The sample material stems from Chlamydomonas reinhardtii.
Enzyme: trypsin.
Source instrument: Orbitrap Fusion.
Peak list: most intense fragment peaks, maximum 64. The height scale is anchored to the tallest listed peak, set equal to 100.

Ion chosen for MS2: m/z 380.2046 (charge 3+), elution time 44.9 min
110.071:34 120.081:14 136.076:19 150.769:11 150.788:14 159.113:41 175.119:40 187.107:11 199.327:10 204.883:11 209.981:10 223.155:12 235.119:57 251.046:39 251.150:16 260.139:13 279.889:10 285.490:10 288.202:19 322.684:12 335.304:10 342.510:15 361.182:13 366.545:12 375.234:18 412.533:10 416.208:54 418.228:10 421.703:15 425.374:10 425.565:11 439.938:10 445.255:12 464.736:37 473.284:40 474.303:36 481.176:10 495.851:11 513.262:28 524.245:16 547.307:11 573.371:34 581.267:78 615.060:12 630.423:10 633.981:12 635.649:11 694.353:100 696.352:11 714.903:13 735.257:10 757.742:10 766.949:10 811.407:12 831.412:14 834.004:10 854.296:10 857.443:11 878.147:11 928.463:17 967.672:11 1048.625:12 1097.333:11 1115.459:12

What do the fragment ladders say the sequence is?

The precursor appears at m/z 380.2046 with charge 3+; its neutral mass is 1137.592 Da.

y ions, from the C-terminus, starting at water plus a proton (19.018):
y1 175.119: +156.101 = R
y ion 361.182: +186.063 = perhaps W, or A + D, or E + G (order unknown)
y ion 524.245: +163.063 = Y
y ion 581.267: +57.022 = G
y ion 694.353: +113.086 = L/I
y ion 831.412: +137.059 = H
y ion 928.463: +97.051 = P
Last y ion to whole peptide (MH+): 210.14 = perhaps L/I + P (order unknown)

Together the steps give <gap 210.14>PHLGY<gap 186.063>R, with each open stretch written as its mass. L stands for leucine or isoleucine, which have the same mass.

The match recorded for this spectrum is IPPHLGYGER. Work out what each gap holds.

Gap 210.14 -> IP (210.137)
Gap 186.063 -> GE (186.064)
Peptide mass: 1137.593 Da (calculated).

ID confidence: almost certain
Ion assignments: y6 = 694.35; y5 = 581.27; y7^2 = 416.21; y1 = 175.12; y8^2 = 464.74; immonium H = 110.07; y9^2 = 513.26; immonium Y = 136.08; y8 = 928.46; y4 = 524.25; y9^3 = 342.51; y7 = 831.41; y3 = 361.18; b4 = 445.26; b8^2 = 418.23